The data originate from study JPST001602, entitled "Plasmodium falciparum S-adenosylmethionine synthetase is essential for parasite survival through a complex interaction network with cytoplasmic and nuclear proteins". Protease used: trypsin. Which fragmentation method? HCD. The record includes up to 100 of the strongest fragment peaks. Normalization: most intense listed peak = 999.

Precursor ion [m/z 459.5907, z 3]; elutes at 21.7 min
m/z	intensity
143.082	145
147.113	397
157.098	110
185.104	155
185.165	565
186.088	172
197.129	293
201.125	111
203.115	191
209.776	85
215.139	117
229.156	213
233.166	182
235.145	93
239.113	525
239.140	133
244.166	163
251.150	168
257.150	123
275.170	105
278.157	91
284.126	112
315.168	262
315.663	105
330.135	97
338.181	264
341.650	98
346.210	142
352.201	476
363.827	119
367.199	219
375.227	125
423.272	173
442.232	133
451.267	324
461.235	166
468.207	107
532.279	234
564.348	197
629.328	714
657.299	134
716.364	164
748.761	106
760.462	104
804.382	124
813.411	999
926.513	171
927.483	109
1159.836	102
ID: IVTHLPSPADAQK, probability 0.98
Modified residues: none
Formula: C61H101N17O19
Calculated monoisotopic mass: 1375.7460 Da
Mass error: +3.1 ppm
Matched intensity: 61%
Neutral mass: 1375.750 Da
Residues whose order the peaks leave open: I1-H4
Interpreted peaks: y1 (147.11); a2 (185.17); internal VT (201.13); internal TH (239.11); internal HL (251.15); y2 (275.17); internal PAD (284.13); y6²⁺ (315.17); internal VTH (338.18); y3 (346.21); internal THL (352.20); a4 (423.27); b4 (451.27); y4 (461.24); internal PSPAD (468.21); y5 (532.28); b5 (564.35); y6 (629.33); y7 (716.36); y8 (813.41)